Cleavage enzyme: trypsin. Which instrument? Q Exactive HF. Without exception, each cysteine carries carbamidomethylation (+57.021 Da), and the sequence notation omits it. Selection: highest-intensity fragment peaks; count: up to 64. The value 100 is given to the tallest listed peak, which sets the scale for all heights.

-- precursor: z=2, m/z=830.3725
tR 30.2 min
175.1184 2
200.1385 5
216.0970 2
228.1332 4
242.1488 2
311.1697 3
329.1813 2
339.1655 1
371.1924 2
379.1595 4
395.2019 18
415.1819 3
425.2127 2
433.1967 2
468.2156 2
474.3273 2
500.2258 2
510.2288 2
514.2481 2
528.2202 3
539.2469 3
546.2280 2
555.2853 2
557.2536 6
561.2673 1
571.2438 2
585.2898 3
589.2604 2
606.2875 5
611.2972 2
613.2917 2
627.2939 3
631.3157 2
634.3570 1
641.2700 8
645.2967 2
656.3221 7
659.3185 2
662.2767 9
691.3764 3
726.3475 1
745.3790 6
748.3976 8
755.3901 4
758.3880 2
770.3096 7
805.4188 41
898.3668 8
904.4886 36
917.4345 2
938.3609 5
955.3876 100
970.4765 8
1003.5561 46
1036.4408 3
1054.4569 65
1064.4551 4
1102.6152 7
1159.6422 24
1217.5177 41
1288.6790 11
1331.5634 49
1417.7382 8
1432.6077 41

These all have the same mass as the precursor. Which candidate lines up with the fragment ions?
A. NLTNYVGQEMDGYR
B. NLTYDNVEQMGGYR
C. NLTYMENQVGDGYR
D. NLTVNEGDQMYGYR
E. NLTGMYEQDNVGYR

Candidate A. Matched b and y fragment ions: 14 for A, 6 for B, 7 for C, 6 for D and 6 for E.

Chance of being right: 0.99
Peak assignments:
  175.1184 y1
  395.2019 y3
  510.2288 y4
  641.2700 y5
  770.3096 y6
  898.3668 y7
  955.3876 y8
  1054.4569 y9
  1217.5177 y10
  1331.5634 y11
  1432.6077 y12
  228.1332 b2
  329.1813 b3
  606.2875 b5
  938.3609 y8-17
  1036.4408 y9-18
  311.1697 b3-18
  425.2127 b4-18
  589.2604 b5-17
  200.1385 a2
  216.0970 int. TN
  379.1595 int. TNY
Probably mixed in: AAVEEGVVVGGGCTLLK [z=2] - b3 242.1488, b4 371.1924, y4 474.3273, b6 557.2536, y5 634.3570, b7 656.3221, y6 691.3764, y7 748.3976, b8 755.3901, y8 805.4188, y9 904.4886, y10 1003.5561, y12 1159.6422, y13 1288.6790, y14 1417.7382